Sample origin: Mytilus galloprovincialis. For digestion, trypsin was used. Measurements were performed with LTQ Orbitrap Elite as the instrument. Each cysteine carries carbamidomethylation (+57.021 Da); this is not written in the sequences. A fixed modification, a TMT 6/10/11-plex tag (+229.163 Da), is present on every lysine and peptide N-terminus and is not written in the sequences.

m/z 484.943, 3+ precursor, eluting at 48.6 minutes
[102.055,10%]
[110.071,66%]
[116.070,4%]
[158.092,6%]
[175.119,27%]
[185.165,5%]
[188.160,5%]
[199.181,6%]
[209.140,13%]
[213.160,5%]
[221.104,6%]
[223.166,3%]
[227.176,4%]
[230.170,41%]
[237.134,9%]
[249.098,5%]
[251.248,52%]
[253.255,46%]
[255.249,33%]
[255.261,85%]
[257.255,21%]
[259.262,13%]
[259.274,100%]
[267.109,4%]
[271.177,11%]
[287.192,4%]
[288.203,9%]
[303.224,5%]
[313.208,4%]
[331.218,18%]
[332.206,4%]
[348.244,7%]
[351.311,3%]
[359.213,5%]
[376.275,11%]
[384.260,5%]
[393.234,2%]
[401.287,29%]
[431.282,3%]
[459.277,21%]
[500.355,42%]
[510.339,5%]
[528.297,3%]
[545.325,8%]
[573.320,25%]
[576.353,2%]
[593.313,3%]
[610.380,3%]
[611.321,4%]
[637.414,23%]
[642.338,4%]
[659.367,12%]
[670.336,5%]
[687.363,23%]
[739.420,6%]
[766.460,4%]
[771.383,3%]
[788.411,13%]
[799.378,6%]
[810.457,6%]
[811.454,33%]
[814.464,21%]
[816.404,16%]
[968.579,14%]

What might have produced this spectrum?
TQNNEHVLLR
Confidence: 99%

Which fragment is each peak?
- y1 +R, 175.12
- y2 +L, 288.20
- y3 +L, 401.29
- y4 +V, 500.36
- y5 +H, 637.41
- y6 +E, 766.46
- b1 +T, 331.22
- b2 +Q, 459.28
- b3 +N, 573.32
- b4 +N, 687.36
- b5 +E, 816.40
- y1-NH3, 158.09
- y2-NH3, 271.18
- y3-NH3, 384.26
- b4-NH3, 670.34
- b5-NH3, 799.38
- a1, 303.22
- a2, 431.28
- a3, 545.33
- a4, 659.37
- a5, 788.41
- immonium E, 102.06
- immonium H, 110.07
- intact tag, 230.17

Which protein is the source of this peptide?
Cystatin domain-containing protein (MGAL_10B032146, A0A8B6CUI6), residues 66 to 75.

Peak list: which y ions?
y1, y2, y3, y4, y5 and y6.

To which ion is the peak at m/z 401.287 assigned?
m/z 401.287: y3, the last 3 residues (LLR), charge 1+.